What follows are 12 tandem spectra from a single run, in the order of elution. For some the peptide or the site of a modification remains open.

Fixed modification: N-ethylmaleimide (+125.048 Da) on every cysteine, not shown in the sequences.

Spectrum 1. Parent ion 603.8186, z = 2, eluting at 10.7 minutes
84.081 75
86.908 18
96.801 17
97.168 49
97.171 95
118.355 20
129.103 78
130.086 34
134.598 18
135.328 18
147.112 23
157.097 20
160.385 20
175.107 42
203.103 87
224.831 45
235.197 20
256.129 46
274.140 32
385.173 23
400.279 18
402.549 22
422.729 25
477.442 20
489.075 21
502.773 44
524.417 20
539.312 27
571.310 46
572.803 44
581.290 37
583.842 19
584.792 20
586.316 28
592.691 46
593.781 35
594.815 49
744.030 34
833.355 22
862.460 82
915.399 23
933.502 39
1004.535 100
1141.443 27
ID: TTAATQTEGAKK
Match confidence: 75%
Alternatives: something unlisted (confidence 25%)
Annotation: 84.081 -> immonium K-17; 129.103 -> y1-18; 130.086 -> y1-17; 147.112 -> y1; 175.107 -> a2; 203.103 -> b2; 256.129 -> b3-18; 274.140 -> b3; 422.729 -> y8-18^2; 502.773 -> y10^2; 594.815 -> precursor-18^2; 862.460 -> y8; 915.399 -> b10-17; 933.502 -> y9; 1004.535 -> y10

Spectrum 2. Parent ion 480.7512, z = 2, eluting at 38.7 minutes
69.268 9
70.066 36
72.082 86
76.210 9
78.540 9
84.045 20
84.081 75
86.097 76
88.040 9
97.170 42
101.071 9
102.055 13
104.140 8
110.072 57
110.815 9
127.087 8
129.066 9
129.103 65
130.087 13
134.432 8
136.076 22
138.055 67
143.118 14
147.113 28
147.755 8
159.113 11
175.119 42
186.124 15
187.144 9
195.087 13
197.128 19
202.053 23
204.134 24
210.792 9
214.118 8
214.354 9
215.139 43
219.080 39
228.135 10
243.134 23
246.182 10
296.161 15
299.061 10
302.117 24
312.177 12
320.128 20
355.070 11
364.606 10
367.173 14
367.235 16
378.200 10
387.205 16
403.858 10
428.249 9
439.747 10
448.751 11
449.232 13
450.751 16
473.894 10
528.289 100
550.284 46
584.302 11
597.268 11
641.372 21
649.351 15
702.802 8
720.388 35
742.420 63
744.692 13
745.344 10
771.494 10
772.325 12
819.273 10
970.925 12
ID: AM[+15.9949]TLPANAR
Match confidence: 60%
Alternatives: something unlisted (confidence 40%)
Annotation: 70.066 -> immonium P; 86.097 -> immonium L/I; 175.119 -> y1; 219.080 -> b2; 302.117 -> b3-18; 320.128 -> b3; 448.751 -> precursor-64^2; 528.289 -> y5; 641.372 -> y6; 742.420 -> y7

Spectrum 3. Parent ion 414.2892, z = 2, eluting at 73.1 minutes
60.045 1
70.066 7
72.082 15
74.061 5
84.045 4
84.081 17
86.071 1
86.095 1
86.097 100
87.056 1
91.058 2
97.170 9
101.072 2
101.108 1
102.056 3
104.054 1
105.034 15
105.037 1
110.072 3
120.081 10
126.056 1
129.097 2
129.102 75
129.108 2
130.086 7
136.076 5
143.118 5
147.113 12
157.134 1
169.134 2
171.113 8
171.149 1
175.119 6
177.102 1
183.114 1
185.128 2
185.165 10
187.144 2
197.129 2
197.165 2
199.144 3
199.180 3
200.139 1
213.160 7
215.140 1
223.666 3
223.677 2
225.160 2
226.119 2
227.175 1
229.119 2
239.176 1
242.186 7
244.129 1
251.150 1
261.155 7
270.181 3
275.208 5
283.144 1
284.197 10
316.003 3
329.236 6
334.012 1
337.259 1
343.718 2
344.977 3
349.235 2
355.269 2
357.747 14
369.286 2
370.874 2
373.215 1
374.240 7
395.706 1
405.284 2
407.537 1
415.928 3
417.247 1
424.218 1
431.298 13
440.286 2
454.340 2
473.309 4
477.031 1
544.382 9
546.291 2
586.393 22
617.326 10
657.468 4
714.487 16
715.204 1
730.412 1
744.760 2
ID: LKLVINK
Match confidence: 90%
Annotation: 72.082 -> immonium V; 84.081 -> immonium K-17; 86.097 -> immonium L/I; 87.056 -> immonium N; 101.108 -> immonium K; 129.102 -> y1-18; 130.086 -> y1-17; 147.113 -> y1; 185.165 -> int LV-28; 213.160 -> int LV; 225.160 -> b2-17; 242.186 -> b2; 244.129 -> y2-17; 261.155 -> y2; 275.208 -> b5-18^2; 337.259 -> b3-18; 349.235 -> y6-17^2; 355.269 -> b3; 357.747 -> y6^2; 374.240 -> y3; 405.284 -> precursor-18^2; 440.286 -> int LVIN; 454.340 -> b4; 473.309 -> y4; 586.393 -> y5; 714.487 -> y6
Another precursor seems to contribute: LGLIGVKK, 2+, precursor 414.29. Ions: 171.113 -> b2; 284.197 -> b3; 431.298 -> y4; 544.382 -> y5; 657.468 -> y6

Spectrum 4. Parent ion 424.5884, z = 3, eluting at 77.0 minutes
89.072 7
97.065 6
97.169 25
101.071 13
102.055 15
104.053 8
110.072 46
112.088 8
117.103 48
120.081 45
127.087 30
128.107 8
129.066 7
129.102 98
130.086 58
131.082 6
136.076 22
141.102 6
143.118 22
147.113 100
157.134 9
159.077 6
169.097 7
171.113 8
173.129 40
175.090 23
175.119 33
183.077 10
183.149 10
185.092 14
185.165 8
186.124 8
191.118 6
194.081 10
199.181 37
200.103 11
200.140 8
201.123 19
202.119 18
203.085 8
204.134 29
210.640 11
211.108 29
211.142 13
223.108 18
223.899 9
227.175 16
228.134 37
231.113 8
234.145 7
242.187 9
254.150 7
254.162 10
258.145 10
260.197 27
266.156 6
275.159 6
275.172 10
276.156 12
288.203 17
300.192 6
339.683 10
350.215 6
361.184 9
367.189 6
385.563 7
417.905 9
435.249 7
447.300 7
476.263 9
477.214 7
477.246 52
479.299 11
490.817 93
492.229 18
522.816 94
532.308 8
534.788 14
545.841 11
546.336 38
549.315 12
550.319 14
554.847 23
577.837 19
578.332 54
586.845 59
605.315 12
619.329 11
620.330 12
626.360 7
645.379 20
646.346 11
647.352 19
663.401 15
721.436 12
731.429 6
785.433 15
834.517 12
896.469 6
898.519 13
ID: VQSAM[+15.9949]RPLLLK
Match confidence: 85%
Alternatives: something unlisted (confidence 15%)
Annotation: 101.071 -> immonium Q; 104.053 -> immonium M; 112.088 -> immonium R-17; 129.102 -> y1-18; 130.086 -> y1-17; 147.113 -> y1; 200.140 -> a2; 211.108 -> b2-17; 228.134 -> b2; 242.187 -> y2-18; 260.197 -> y2; 447.300 -> y8-64^2; 479.299 -> y8^2; 490.817 -> y9-64^2; 522.816 -> y9^2; 554.847 -> y10-64^2; 577.837 -> y10-18^2; 578.332 -> y10-17^2; 586.845 -> y10^2

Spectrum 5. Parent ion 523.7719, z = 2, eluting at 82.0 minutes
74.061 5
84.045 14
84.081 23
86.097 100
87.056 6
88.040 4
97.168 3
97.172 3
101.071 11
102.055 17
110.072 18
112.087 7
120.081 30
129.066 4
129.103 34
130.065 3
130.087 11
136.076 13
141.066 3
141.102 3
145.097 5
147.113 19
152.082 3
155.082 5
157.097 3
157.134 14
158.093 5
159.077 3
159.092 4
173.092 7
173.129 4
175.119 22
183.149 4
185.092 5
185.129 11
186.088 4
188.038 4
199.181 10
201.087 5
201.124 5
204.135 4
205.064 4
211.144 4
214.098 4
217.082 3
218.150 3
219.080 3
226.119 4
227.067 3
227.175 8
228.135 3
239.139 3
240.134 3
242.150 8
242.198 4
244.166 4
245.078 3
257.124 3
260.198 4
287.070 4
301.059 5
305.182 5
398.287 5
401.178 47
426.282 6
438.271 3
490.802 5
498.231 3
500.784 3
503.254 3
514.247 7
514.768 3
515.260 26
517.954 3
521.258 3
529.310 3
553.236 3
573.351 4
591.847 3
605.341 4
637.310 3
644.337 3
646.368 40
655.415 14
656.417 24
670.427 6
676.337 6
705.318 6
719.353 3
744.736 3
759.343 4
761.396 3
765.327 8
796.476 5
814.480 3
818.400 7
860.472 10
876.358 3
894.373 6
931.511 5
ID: REDPFNLR
Match confidence: 55%
Alternatives: something unlisted (confidence 45%)
Annotation: 84.045 -> immonium E-18; 86.097 -> immonium L/I; 87.056 -> immonium N; 88.040 -> immonium D; 102.055 -> immonium E; 112.087 -> immonium R-17; 120.081 -> immonium F; 158.093 -> y1-17; 175.119 -> y1; 401.178 -> b3; 498.231 -> b4; 514.768 -> precursor-18^2; 515.260 -> precursor-17^2; 646.368 -> y5; 759.343 -> b6; 761.396 -> y6

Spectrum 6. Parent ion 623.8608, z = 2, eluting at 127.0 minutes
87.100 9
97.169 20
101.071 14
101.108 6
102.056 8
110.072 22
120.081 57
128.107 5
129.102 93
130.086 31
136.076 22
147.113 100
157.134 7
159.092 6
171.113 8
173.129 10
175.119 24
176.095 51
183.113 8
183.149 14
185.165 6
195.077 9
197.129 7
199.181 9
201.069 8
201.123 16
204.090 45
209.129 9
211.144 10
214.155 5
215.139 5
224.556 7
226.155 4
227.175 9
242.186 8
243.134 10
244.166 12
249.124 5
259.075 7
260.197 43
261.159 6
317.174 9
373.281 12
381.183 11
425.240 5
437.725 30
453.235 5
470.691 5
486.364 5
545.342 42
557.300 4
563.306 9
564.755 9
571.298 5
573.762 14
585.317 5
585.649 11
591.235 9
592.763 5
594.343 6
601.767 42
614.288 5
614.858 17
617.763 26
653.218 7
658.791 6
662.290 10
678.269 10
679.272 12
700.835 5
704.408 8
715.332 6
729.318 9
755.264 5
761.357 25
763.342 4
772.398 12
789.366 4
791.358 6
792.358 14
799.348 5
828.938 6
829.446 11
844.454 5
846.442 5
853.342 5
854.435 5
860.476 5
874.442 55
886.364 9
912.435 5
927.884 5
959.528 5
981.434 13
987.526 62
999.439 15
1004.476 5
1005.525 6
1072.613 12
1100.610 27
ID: no confident match

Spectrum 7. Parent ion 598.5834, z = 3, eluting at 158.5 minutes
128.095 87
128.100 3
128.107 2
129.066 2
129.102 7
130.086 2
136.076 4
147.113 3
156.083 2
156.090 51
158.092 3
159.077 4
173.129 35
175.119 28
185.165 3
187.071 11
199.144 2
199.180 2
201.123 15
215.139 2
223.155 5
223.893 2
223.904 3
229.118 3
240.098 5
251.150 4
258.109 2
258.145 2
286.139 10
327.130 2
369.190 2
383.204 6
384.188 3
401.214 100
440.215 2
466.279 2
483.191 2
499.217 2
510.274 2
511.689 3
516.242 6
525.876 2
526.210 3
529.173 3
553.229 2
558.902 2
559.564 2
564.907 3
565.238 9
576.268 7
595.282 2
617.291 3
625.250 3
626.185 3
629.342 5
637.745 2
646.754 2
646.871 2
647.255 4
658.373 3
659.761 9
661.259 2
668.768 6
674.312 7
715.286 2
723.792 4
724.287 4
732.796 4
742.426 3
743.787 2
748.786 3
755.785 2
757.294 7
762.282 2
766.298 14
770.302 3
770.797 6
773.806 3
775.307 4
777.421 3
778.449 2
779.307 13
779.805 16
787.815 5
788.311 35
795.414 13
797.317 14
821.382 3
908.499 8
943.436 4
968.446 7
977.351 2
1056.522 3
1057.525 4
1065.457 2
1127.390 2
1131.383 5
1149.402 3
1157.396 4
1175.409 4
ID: none found

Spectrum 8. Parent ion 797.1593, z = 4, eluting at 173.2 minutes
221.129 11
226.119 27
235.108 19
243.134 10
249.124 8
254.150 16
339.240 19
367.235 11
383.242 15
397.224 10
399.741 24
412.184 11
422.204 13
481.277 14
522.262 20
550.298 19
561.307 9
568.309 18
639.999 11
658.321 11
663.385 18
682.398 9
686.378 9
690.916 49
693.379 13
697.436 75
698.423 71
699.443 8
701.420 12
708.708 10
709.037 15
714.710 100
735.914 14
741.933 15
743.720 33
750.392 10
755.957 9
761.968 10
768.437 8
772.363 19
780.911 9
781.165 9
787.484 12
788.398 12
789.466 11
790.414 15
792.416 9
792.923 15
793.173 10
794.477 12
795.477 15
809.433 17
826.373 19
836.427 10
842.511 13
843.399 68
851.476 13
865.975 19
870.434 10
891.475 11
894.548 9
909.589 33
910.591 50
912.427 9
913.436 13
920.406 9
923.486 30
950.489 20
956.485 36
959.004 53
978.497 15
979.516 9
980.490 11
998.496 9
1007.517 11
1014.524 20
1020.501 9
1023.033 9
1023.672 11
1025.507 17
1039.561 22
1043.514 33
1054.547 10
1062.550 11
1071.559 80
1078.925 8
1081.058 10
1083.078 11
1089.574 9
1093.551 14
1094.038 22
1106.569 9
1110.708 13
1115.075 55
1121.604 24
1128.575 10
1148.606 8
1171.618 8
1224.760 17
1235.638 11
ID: unknown

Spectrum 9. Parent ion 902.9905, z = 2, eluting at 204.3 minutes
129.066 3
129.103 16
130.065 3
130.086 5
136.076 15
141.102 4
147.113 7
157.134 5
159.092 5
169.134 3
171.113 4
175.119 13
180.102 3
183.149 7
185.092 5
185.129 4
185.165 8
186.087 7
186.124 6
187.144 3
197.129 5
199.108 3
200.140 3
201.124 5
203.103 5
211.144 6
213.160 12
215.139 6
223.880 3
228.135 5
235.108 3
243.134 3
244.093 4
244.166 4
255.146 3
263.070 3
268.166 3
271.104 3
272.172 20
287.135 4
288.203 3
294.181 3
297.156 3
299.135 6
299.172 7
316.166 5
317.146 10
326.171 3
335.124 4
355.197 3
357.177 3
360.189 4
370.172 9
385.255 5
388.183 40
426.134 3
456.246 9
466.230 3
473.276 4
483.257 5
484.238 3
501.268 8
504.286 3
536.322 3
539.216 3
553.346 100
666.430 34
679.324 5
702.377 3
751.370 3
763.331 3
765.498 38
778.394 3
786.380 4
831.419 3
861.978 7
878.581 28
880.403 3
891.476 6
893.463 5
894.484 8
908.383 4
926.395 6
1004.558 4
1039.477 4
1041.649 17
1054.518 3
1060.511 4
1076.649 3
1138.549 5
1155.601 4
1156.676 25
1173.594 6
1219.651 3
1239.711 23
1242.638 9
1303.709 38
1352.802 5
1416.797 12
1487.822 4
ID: unidentified

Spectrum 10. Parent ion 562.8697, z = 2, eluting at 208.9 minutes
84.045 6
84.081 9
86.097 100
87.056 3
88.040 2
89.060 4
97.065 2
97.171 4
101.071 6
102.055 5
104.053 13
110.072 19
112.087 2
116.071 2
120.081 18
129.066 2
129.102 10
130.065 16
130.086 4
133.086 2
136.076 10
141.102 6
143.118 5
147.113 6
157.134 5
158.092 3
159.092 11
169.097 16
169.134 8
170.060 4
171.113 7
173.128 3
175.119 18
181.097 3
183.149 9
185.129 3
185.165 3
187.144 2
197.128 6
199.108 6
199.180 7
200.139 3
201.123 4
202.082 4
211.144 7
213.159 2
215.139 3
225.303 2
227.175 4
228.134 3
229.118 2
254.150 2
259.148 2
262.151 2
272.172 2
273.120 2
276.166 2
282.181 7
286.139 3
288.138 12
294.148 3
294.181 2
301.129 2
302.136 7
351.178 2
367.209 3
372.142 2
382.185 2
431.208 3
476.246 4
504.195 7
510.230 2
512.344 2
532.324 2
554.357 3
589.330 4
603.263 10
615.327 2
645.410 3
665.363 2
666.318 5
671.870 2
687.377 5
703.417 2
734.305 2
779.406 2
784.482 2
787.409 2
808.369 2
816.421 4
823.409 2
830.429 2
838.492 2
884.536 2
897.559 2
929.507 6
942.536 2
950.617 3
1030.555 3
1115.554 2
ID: unidentified

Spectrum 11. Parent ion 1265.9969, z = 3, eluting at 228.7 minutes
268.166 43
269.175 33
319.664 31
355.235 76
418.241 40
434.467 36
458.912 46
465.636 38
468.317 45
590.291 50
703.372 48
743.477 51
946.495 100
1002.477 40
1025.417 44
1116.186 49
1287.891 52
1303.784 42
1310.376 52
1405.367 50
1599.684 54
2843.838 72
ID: not identified

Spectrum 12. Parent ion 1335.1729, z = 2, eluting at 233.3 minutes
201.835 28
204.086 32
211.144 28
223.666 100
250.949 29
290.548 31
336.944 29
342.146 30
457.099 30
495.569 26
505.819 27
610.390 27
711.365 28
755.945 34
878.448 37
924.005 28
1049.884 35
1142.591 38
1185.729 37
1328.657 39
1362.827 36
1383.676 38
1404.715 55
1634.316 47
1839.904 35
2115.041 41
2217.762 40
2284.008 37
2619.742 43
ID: none found

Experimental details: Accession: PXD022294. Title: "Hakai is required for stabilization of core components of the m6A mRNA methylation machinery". Biological source: Drosophila melanogaster. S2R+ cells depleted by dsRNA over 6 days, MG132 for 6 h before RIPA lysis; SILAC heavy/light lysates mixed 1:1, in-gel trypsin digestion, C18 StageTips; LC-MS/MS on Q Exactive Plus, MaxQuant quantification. Conditions of this sample: strain: S2R+; material: cells; genotype: control knockdown (lacZ dsRNA). The peptides result from digestion with trypsin. MS instrument: Q Exactive Plus | fragmentation: HCD.